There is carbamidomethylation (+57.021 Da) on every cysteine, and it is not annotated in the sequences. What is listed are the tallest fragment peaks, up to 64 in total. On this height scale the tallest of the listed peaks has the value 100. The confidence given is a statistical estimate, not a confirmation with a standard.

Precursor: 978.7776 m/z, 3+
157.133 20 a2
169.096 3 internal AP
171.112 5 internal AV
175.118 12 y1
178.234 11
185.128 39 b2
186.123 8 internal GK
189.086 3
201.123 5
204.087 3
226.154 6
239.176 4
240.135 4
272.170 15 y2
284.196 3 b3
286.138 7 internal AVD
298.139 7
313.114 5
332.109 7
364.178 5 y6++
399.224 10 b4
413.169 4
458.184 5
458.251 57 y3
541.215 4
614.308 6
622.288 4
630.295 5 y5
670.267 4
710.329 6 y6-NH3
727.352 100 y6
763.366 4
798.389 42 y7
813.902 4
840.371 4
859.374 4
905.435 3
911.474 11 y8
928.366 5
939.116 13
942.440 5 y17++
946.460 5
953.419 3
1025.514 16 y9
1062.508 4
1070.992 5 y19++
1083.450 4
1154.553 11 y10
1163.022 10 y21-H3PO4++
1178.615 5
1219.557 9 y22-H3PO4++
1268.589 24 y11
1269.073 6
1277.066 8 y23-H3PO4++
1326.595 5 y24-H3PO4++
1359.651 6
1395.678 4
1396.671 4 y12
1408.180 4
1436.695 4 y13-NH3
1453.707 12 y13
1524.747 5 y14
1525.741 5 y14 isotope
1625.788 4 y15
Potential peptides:
- IAVDLS[Phospho]DQEEETAGKNENLAPGDWPR: 0.99
Molecular formula: C121H189N34O49P
Share of listed intensity explained: 75%
Bonds covered: 19 of 25
Protein match: tRNA (guanine(26)-N(2))-dimethyltransferase (Trmt1, Q3TX08)
Organism: Mus musculus
Residues whose order the peaks leave open: I1-A2, L5-D7, Q8-E9, G22-D23

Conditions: The sample under study is from Mus musculus. Sample conditions: strain: C57; material: sensorimotor cortex homogenate; treatment: alpha-synuclein preformed fibrils; time: 3 months post-injection; extract: phosphopeptide enrichment (PolyMAC). Digestion protease: trypsin. The fragmentation method was HCD, and the measurements were made on Orbitrap Fusion Lumos.